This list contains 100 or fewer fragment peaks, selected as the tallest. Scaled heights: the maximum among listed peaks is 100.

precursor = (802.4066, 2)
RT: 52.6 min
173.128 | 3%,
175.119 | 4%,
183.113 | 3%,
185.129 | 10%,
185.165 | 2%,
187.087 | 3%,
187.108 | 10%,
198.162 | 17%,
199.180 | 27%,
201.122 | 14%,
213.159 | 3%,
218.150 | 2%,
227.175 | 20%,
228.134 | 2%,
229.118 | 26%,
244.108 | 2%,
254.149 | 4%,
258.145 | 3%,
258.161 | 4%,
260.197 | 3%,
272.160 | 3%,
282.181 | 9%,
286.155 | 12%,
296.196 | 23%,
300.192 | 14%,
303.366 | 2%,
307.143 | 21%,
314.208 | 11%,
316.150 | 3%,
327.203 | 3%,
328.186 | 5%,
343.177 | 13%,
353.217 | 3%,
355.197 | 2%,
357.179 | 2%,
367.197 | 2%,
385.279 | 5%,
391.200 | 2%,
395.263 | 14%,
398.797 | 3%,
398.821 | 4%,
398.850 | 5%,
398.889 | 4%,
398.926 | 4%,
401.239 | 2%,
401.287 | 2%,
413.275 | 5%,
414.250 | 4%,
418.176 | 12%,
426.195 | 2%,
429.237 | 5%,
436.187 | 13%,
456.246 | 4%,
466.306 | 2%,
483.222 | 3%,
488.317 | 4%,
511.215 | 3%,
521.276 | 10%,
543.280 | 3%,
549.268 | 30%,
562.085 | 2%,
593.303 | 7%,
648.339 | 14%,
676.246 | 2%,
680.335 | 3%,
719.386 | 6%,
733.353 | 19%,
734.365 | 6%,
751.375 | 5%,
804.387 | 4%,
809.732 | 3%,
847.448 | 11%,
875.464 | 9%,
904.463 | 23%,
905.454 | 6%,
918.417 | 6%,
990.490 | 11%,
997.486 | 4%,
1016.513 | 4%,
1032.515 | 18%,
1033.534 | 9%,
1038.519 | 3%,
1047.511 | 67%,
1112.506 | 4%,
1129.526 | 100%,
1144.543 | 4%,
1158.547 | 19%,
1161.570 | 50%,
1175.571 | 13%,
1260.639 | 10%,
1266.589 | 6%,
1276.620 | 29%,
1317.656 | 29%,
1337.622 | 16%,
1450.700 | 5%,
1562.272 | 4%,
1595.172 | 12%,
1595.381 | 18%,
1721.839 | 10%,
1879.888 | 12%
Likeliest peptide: IDVTQGDNLVLEC[+57.0215]K, fairly confident
Chemical formula: C67H114N18O25S; Monoisotopic mass: 1602.7923 Da; Precursor mass error: +3.9 ppm; Protein: Hemicentin-1 (A0A5K4FDL1); Protein's organism: Schistosoma mansoni; Neutral mass: 1602.799 Da
Peak labels:
mz,ion
1047.51,y9
549.27,y4
1276.62,y11
229.12,b2
307.14,y2
1158.55,y10-NH3
300.19,a3
648.34,y5
201.12,a2
1175.57,y10
436.19,y3
418.18,y3-H2O
990.49,y8
875.46,y7
429.24,b4
328.19,b3
327.20,int(NLV)
316.15,int(DVT)
401.24,a4
Likely also present: ILSVIASPSSIAHPNNAPDC[+57.0215]TLK (3+), giving b2 227.18, y2 260.20, b3 314.21, b4 413.28, y4 521.28, y6 733.35, y7 804.39, y10 1129.53, y11 1266.59, y12 1337.62, y13 1450.70, y18 1879.89

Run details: Sampled organism(s): Schistosoma mansoni. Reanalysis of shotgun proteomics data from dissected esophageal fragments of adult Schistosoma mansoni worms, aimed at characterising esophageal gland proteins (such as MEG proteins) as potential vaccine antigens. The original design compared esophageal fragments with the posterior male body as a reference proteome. Sample conditions: material: esophageal fragment of adult worm; time: adult, 45 days after mouse infection. Cleaved with trypsin. Mass spectrometer used: Q Exactive HF.